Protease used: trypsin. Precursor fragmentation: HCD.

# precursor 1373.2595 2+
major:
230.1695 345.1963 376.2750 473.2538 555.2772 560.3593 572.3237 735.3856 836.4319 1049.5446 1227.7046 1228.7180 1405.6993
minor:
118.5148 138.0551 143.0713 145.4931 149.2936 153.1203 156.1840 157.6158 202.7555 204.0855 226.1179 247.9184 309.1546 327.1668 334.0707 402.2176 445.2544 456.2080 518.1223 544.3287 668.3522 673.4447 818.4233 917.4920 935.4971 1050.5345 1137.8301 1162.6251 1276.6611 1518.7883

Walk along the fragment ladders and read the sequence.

Since the precursor at m/z 1373.2595 has charge 2+, its neutral mass is 2744.504 Da.

y-ion ladder, read starting at the C-terminus, from H2O plus a proton (19.018):
y1 376.2750: +357.2572 = K(+229.16)
y3 560.3593: +184.0843 = perhaps P + S (order unknown)
y4 673.4447: +113.0854 = L/I
y ion 1227.7046: +554.2599 = a gap (residues unknown)
Step from the last y ion to MH+: 1517.81 = a gap (residues unknown)

Here is the b series, read from the N-terminus and starting from a proton (1.007):
b1 345.1963: +344.1890 = D with the terminal +229.16
b2 473.2538: +128.0575 = Q
b3 572.3237: +99.0699 = V
b4 735.3856: +163.0619 = Y
b5 836.4319: +101.0463 = T
b6 935.4971: +99.0652 = V
b7 1049.5446: +114.0475 = N
b8 1162.6251: +113.0805 = L/I
b9 1276.6611: +114.0360 = N
b10 1405.6993: +129.0382 = E
b11 1518.7883: +113.0890 = L/I

The steps fix (+229.16)-DQVYTVNLNEL<554.2599>L<184.0843>K(+229.16), where a mass stands for residues that they leave open. Each L may be isoleucine.

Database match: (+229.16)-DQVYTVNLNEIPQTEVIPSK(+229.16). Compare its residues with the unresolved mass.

The gap of 554.2599 is PQTEV, calculated 554.270.
The gap of 184.0843 is PS, calculated 184.085.
The whole peptide comes to 2744.500 Da, against 2744.504 measured.

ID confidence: 99%
Annotation:
ion	m/z
y(3)	560.3593
b(3)	572.3237
b(4)	735.3856
b(7)	1049.5446
b(10)	1405.6993
y(1)	376.2750
y(9) isotope	1228.7180
b(5)	836.4319
b(2)	473.2538
y(9)	1227.7046
cleaved tag	230.1695
PQTEV internal	555.2772
b(1)	345.1963
y(4)	673.4447
b(6)	935.4971
b(6)-H2O	917.4920
PQTE internal	456.2080
PQ internal	226.1179
a(3)	544.3287
b(8)	1162.6251
PQT internal	327.1668
b(11)	1518.7883
b(5)-H2O	818.4233
PQT-H2O internal	309.1546
a(2)	445.2544
b(9)	1276.6611